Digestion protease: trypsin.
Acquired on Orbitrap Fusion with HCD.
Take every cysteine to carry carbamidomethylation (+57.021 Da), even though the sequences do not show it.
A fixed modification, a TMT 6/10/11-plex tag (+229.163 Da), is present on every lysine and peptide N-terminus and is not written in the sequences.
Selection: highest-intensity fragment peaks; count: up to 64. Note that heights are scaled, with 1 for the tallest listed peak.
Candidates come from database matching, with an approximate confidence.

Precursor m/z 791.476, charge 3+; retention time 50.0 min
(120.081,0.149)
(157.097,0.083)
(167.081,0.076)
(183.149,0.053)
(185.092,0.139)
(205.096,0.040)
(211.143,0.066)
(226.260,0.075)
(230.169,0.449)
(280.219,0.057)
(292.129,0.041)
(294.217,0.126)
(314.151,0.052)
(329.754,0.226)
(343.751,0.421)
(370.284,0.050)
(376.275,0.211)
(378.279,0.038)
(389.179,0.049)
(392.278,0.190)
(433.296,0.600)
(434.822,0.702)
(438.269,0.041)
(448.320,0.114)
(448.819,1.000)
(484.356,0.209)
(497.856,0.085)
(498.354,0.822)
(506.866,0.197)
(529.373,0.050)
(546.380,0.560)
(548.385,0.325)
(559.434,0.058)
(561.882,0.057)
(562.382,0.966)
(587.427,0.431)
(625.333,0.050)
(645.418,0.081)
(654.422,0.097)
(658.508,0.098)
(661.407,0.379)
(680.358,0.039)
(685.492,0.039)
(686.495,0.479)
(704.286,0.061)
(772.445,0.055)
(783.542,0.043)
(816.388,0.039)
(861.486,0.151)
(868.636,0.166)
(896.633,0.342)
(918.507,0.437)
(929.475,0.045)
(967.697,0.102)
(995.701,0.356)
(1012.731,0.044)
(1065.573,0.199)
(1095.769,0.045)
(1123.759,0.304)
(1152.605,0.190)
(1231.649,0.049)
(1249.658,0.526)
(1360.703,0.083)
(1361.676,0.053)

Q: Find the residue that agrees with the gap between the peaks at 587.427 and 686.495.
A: The two peaks differ by 99.068; this matches valine (V), residue mass 99.068.

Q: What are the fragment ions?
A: 376.275 [y1]; 433.296 [y2]; 546.380 [y3]; 661.407 [y4]; 861.486 [y6]; 918.507 [y7]; 1065.573 [y8]; 1152.605 [y9]; 1249.658 [y10]; 625.333 [y10(2+)]; 587.427 [b1]; 294.217 [b1(2+)]; 686.495 [b2]; 343.751 [b2(2+)]; 783.542 [b3]; 392.278 [b3(2+)]; 896.633 [b4]; 448.819 [b4(2+)]; 995.701 [b5]; 498.354 [b5(2+)]; 1123.759 [b6]; 562.382 [b6(2+)]; 654.422 [b8(2+)]; 772.445 [y5-18]; 1231.649 [y10-18]; 1360.703 [y11-17]; 680.358 [y11-18(2+)]; 645.418 [b8-18(2+)]; 559.434 [a1]; 868.636 [a4]; 1095.769 [a6]; 157.097 [PS-28 internal]; 167.081 [PS-18 internal]; 183.149 [PI-28 internal]; 185.092 [PS internal]; 205.096 [FG internal]; 211.143 [PI internal]; 292.129 [SFG internal]; 389.179 [PSFG internal]; 438.269 [PIVQ internal]; 120.081 [Imm-F]; 230.169 [tag ion]

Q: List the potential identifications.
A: KVPIVQPSFGAEDLGK
Confidence: firm, 99%